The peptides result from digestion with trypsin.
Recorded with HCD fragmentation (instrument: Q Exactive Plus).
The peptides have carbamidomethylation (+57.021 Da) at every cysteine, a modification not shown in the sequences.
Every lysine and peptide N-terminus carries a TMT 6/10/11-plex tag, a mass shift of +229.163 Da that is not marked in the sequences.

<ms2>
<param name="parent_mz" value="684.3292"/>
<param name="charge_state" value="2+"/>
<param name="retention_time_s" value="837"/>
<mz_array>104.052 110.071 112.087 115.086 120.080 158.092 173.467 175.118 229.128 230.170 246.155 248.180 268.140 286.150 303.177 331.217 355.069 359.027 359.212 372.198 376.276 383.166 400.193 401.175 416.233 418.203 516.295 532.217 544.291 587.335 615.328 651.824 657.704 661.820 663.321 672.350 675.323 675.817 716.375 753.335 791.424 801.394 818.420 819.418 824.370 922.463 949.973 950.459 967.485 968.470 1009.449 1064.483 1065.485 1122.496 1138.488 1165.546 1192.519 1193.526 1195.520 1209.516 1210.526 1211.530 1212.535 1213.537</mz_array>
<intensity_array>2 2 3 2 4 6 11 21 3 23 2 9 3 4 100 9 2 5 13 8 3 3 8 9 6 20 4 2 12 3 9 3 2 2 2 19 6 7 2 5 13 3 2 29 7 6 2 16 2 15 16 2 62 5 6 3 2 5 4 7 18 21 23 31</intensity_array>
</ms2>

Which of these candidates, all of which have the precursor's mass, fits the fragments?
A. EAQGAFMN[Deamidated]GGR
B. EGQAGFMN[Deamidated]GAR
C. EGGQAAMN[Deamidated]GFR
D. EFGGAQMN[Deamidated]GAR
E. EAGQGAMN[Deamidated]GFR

The answer is B.

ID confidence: 99%
Marked peaks:
- imm. M, 104.052
- imm. R-NH3, 112.087
- imm. F, 120.080
- y1-NH3, 158.092
- y1, 175.118
- y2-NH3, 229.128
- intact tag, 230.170
- y2, 246.155
- y3-NH3, 286.150
- y3, 303.177
- a1, 331.217
- b1, 359.212
- y4-H2O, 400.193
- y4-NH3, 401.175
- b2, 416.233
- y4, 418.203
- a3, 516.295
- y5-NH3, 532.217
- b3, 544.291
- a4, 587.335
- b4, 615.328
- b5, 672.350
- parent-H2O++, 675.323
- parent-NH3++, 675.817
- y7, 753.335
- a6, 791.424
- b6, 819.418
- y8, 824.370
- a7, 922.463
- b7, 950.459
- y10, 1009.449
- b8, 1065.485
- b9, 1122.496